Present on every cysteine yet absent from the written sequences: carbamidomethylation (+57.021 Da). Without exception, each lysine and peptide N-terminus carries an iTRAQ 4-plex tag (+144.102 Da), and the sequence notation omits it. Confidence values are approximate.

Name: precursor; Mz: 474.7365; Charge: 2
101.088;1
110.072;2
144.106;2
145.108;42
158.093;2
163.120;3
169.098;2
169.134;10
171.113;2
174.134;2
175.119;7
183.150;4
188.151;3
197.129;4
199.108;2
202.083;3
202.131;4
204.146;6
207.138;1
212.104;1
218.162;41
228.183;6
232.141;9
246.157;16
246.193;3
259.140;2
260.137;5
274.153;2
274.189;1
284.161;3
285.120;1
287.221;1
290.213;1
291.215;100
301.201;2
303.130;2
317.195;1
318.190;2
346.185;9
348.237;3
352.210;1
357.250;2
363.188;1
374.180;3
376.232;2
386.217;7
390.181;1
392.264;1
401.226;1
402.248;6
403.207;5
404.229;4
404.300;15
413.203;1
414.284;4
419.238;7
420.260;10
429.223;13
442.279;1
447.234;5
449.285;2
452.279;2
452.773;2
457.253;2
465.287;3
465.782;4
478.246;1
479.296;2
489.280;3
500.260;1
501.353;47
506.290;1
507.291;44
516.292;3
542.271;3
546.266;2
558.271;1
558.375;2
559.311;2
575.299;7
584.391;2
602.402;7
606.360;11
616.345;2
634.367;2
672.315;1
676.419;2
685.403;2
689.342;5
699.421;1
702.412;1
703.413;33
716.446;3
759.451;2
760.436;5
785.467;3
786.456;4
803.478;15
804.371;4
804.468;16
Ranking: {"DNPAMTR": "strong, 90%"}
Elemental formula: C35[13C]3H65N12[15N]O13S; Calculated mass: 947.4617 Da; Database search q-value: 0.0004; Protein's organism: Mus musculus
Assignments: 145.11 = tag ion, 158.09 = y1-NH3, 175.12 = y1, 232.14 = a1, 259.14 = y2-NH3, 260.14 = b1, 346.19 = a2, 374.18 = b2, 390.18 = y3-NH3, 478.25 = y4, 542.27 = b4, 558.27 = y5-NH3, 575.30 = y5, 672.32 = y6-NH3, 689.34 = y6

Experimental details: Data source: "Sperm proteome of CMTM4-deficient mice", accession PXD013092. The sample was obtained from Mus musculus. The sample: material: sperm; itraq mix: Cmtm4 knockout and wild type. The digest was prepared with trypsin. Spectrometer: Q Exactive.